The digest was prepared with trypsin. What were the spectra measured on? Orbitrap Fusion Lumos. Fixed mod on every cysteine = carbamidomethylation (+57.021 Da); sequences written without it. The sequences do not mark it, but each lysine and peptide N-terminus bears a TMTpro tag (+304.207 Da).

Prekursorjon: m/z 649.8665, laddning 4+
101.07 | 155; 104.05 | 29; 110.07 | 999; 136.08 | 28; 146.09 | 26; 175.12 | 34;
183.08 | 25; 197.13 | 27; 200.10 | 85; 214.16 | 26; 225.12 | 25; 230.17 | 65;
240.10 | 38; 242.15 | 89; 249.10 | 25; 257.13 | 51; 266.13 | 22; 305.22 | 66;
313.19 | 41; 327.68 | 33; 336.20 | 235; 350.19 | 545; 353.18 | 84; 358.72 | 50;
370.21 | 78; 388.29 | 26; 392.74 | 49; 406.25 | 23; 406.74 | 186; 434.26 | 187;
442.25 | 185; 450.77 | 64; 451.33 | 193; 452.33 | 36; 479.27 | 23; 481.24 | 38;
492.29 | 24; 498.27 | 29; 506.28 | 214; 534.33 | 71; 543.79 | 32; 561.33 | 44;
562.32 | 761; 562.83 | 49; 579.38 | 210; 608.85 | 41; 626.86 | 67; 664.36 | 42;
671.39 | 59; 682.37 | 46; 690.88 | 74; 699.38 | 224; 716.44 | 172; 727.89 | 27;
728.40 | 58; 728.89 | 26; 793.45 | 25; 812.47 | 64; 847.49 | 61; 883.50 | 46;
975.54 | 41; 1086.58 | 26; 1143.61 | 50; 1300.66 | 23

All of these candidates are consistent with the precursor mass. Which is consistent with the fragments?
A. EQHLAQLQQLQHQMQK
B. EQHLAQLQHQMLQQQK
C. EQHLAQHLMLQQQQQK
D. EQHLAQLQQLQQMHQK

Option D.

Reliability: 0.99
Fragment assignments:
imm. Q: 101.07
imm. M: 104.05
imm. H: 110.07
internal AQ: 200.10
internal QL-CO: 214.16
internal QL: 242.15
internal QQ: 257.13
internal QH: 266.13
intact tag: 305.22
internal LAQ: 313.19
b3++: 350.19
y3++: 358.72
internal QLQ: 370.21
b4++: 406.74
b1: 434.26
b5++: 442.25
y1: 451.33
internal QLQQ: 498.27
b6++: 506.28
a2: 534.33
y6-NH3++: 543.79
b2: 562.32
b7++: 562.83
y2: 579.38
y7++: 608.85
b8++: 626.86
y8-NH3++: 664.36
a3: 671.39
b9-NH3++: 682.37
b9++: 690.88
b3: 699.38
y3: 716.44
y9-NH3++: 728.40
y10++: 793.45
b4: 812.47
y4: 847.49
b5: 883.50
y5: 975.54
y6-NH3: 1086.58